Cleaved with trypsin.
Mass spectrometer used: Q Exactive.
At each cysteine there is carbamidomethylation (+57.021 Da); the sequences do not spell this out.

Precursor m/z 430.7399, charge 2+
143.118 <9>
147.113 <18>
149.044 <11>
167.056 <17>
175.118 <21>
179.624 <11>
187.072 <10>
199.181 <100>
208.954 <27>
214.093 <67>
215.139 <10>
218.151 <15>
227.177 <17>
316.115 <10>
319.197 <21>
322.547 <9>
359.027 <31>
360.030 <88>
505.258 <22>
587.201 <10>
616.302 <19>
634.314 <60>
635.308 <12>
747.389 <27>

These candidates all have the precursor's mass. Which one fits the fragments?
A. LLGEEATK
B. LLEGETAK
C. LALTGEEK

Choice B (LLEGETAK).

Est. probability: 0.99
Peak annotations:
| m/z | ion |
|---|---|
| 199.181 | a2+ |
| 634.314 | y6+ |
| 747.389 | y7+ |
| 505.258 | y5+ |
| 319.197 | y3+ |
| 616.302 | y6-H2O+ |
| 147.113 | y1+ |
| 227.177 | b2+ |
| 218.151 | y2+ |
| 187.072 | EG internal |
| 316.115 | EGE internal |